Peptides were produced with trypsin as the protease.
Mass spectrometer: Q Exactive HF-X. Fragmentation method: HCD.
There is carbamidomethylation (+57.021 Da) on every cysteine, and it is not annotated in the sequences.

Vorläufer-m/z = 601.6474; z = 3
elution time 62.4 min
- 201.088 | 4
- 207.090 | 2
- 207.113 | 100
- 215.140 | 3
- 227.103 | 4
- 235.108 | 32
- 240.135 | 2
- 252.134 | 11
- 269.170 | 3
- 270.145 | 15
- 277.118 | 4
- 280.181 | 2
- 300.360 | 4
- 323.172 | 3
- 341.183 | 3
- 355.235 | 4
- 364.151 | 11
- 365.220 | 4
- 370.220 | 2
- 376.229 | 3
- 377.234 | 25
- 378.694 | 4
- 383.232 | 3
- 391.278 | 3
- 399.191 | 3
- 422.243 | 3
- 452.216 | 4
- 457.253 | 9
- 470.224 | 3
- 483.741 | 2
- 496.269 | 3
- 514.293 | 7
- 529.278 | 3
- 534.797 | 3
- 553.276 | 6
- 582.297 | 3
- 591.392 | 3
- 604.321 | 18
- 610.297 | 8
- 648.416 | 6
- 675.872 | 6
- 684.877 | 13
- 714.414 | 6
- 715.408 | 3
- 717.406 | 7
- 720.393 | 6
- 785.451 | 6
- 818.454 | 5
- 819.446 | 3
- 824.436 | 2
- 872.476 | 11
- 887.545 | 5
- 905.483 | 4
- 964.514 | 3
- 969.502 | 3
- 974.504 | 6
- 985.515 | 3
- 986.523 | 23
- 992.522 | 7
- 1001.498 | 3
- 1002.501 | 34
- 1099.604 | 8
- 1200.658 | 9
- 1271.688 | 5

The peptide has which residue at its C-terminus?
K (lysine).

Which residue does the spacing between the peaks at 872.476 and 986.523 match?
Between the peaks lies a gap of 114.047, matching asparagine (N), for which the residue mass is 114.043.

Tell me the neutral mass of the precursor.
A neutral mass of 1801.920 Da follows from (m/z − 1.00728) × 3.

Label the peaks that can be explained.
int. EA	201.088
a2+	207.113
int. TI	215.140
int. PE	227.103
b2+	235.108
int. APA	240.135
int. PAT-H2O	252.134
int. PAT	270.145
int. FE	277.118
y2+	280.181
int. APAT	341.183
b3+	364.151
y3+	377.234
int. PATI	383.232
y4+	514.293
y13-H2O++	675.872
y13++	684.877
y6+	714.414
y14++	720.393
y7+	785.451
y8+	872.476
y9-NH3+	969.502
y9+	986.523
y10+	1099.604
y11+	1200.658
y12+	1271.688

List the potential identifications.
SFEAPATINSASLHPEK(+4) - almost certain, 99%

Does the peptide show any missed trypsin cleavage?
Missed cleavages: none.

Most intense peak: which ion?
m/z: 207.113 | Ion: a2+ | Description: the first 2 residues (SF), charge 1+, minus CO

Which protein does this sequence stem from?
Serine-threonine kinase receptor-associated protein (STRAP, Q9Y3F4), residues 219 to 235.

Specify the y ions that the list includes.
y2, y3, y4, y6, y7, y8, y9, y10, y11, y12, y13 and y14.